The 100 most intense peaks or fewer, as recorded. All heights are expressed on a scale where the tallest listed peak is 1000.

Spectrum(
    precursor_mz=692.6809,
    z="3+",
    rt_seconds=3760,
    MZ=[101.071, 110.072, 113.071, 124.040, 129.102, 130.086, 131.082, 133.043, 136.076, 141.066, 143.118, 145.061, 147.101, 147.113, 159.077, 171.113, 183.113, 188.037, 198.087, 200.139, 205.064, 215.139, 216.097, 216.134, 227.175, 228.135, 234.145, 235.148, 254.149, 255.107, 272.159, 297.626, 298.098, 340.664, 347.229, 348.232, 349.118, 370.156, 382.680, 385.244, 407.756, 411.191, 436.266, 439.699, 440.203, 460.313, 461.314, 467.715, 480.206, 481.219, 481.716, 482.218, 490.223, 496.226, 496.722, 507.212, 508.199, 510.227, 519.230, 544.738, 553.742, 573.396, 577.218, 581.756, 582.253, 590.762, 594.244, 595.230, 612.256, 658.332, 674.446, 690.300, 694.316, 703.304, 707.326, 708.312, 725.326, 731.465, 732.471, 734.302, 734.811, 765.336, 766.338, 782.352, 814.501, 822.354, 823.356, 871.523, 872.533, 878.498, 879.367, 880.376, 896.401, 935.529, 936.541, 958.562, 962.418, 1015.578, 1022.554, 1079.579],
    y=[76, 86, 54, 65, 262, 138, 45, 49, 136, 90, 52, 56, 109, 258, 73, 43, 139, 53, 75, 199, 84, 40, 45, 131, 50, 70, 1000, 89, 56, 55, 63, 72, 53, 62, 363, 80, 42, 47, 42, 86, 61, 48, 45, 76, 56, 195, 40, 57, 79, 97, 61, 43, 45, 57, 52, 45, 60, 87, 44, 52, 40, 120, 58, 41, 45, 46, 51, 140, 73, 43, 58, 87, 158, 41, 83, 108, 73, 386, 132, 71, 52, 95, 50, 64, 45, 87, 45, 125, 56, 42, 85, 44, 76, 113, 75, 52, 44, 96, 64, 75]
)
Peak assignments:
101.07  a1
110.07  immonium H
129.10  y1-H2O
130.09  y1-NH3
131.08  int. GT-CO
133.04  immonium C(cam)
141.07  int. GT-H2O
143.12  int. LG-CO
145.06  int. GS
147.11  y1
159.08  int. GT
171.11  int. LG
198.09  int. GGT-H2O
200.14  a2
205.06  int. GM[+15.9949]
215.14  int. TL
216.10  int. GGT
216.13  y2-H2O
227.18  int. LL
228.14  b2
234.15  y2
235.15  y2 isotope
254.15  int. GTL-H2O
272.16  int. GTL
297.63  b5-H2O(2+)
298.10  int. C[+57.0215]H
347.23  y3
348.23  y3 isotope
349.12  int. GSGM[+15.9949]
370.16  b3-H2O
382.68  b7-H2O(2+)
385.24  int. GTLL
411.19  b8-H2O(2+)
439.70  b9-H2O(2+)
440.20  b9-H2O(2+) isotope
460.31  y4
461.31  y4 isotope
490.22  b10-H2O(2+)
507.21  b4-H2O
508.20  b4-NH3
519.23  b11-NH3(2+)
573.40  y5
590.76  b13-H2O(2+)
594.24  b5-H2O
595.23  b5-NH3
612.26  b5
674.45  y6
707.33  b6-H2O
708.31  b6-NH3
731.47  y7
732.47  y7 isotope
765.34  b7-NH3
766.34  b7-NH3 isotope
782.35  b7
814.50  y8-CH4SO
822.35  b8-NH3
823.36  b8-NH3 isotope
871.52  y9-CH4SO
872.53  y9-CH4SO isotope
878.50  y8
879.37  b9-NH3
880.38  b9-NH3 isotope
896.40  b9
935.53  y9
958.56  y10-CH4SO
1015.58  y11-CH4SO
1022.55  y10
1079.58  y11
Top hit: QVC[+57.0215]HSLGGGTGSGM[+15.9949]GTLLISK (confidence 99%)
Modified residues: carbamidomethylation on C3 and oxidation on M14 | Molecular formula: C85H146N26O30S2 | Matched intensity: 76% | Bonds covered: 15 of 20 | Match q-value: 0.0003 | Species: Chlamydomonas reinhardtii | Measured neutral mass: 2075.021 Da | Order taken from the database: Q1-V2, C3-S5, L6-G7

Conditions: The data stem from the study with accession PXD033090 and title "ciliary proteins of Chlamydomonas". The origin of the sample is Chlamydomonas reinhardtii. Recorded for this sample: strain: 21gr (CC-1690, mt+); genotype: wild type; material: cilia. Proteolysis was carried out with trypsin. Acquisition: HCD on Q Exactive HF.